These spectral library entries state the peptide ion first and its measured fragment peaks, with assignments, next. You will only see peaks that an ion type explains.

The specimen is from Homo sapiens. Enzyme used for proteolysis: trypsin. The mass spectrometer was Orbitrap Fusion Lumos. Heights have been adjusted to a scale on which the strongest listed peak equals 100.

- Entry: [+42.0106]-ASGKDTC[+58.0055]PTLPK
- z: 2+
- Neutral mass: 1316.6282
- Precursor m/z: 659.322
ProductMz, INTENSITY, Annotation
129.102, 30, y1-H2O
147.112, 12, y1
226.155, 16, y2-H2O
244.165, 100, y2
501.229, 7, b5
555.349, 10, y5
602.795, 17, y11^2+
650.306, 11, prec-H2O^2+
735.293, 7, a7
763.293, 8, b7
932.443, 27, y8
943.388, 13, b9-H2O
1056.470, 11, b10-H2O
1074.480, 15, b10
Reliability: firm

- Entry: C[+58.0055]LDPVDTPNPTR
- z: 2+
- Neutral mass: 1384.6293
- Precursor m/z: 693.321
ProductMz, INTENSITY, Annotation
134.027, 9, a1
169.133, 29, int PV-CO
175.119, 15, y1
197.128, 18, int PV
247.111, 100, a2
257.094, 12, b2-H2O
275.105, 28, b2
312.155, 25, int DPV
372.122, 10, b3-H2O
373.219, 14, y3
390.132, 31, b3
413.205, 9, int PVDT
498.757, 27, y9^2+
584.313, 46, y5
685.355, 49, y6
800.388, 55, y7
899.454, 14, y8
996.510, 60, y9
1111.537, 17, y10
Reliability: firm

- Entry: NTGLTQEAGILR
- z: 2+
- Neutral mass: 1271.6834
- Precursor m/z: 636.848
ProductMz, INTENSITY, Annotation
175.119, 9, y1
188.102, 23, a2
198.087, 6, b2-H2O
199.071, 6, b2-NH3
216.098, 55, b2
230.114, 5, int TQ
255.108, 12, b3-H2O
272.161, 5, int TGL
273.119, 24, b3
288.203, 10, y2
386.205, 8, b4
458.308, 13, y4
520.299, 5, y10-H2O^2+
529.344, 25, y5
579.823, 14, y11^2+
627.846, 9, prec-H2O^2+
628.339, 13, prec-NH3^2+
658.387, 34, y6
769.420, 5, y7-NH3
786.444, 39, y7
887.492, 100, y8
1000.576, 19, y9
1057.598, 68, y10
Reliability: firm

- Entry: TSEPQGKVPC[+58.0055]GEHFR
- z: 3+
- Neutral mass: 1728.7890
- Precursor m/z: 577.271
ProductMz, INTENSITY, Annotation
102.054, 16, immonium E
110.071, 18, immonium H
161.091, 14, a2
171.076, 22, b2-H2O
175.118, 15, y1
189.087, 20, b2
300.119, 17, b3-H2O
411.235, 16, int PQGK
452.192, 16, y7^2+
471.562, 35, y12^3+
510.302, 16, int PQGKV
645.310, 15, y5
706.839, 48, y12^2+
806.323, 13, y6
903.376, 100, y7
1002.450, 17, y8
Reliability: firm

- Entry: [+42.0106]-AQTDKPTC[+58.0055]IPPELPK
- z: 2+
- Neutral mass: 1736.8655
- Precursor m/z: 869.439
ProductMz, INTENSITY, Annotation
101.071, 7, immonium Q
114.054, 10, b1
129.102, 33, y1-H2O
147.112, 10, y1
226.154, 21, y2-H2O
242.113, 44, b2
244.165, 100, y2
324.155, 26, int PPE
325.153, 15, b3-H2O
343.159, 11, b3
345.139, 9, int QTD
357.250, 20, y3
437.239, 35, int IPPE
440.178, 9, b4-H2O
458.188, 8, b4
473.203, 7, b8^2+
583.347, 11, y5
640.844, 12, y11^2+
680.395, 98, y6
860.432, 7, prec-H2O^2+
945.404, 14, b8
1030.487, 8, a9
1040.465, 8, b9-H2O
1058.488, 31, b9
1152.589, 85, y10
1381.630, 13, b12
1395.713, 8, y12
1494.709, 16, b13
1496.741, 7, y13
Reliability: firm